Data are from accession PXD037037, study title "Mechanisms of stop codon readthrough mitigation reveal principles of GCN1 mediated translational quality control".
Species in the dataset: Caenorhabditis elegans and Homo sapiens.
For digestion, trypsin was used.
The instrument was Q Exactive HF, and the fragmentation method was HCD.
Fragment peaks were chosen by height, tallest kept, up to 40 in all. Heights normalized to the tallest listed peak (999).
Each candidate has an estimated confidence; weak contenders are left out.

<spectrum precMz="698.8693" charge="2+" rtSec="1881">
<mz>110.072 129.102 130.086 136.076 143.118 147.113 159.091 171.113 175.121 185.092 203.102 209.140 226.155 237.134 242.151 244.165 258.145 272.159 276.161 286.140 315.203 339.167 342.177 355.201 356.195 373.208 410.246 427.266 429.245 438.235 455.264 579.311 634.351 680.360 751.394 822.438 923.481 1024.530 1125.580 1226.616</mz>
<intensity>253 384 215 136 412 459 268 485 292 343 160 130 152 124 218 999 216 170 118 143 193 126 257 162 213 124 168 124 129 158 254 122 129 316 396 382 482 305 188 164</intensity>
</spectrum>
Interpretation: AVTTTTAATTTTTR - secure
Modifications: none
Precursor mass error: +2.5 ppm
Bond coverage: 9 of 13
Source protein: Probable endochitinase (cht-1, Q11174)
Peptide ends: one end was not made by the enzyme
Stretches of unproven order: A1-V2
Identified fragments: a2 at 143.12 | b2 at 171.11 | y1 at 175.12 | internal TT-H2O at 185.09 | internal TT at 203.10 | a3 at 244.17 | b3 at 272.16 | b4-H2O at 355.20 | b4 at 373.21 | y5 at 579.31 | y6 at 680.36 | y7 at 751.39 | y8 at 822.44 | y9 at 923.48 | y10 at 1024.53 | y11 at 1125.58 | y12 at 1226.62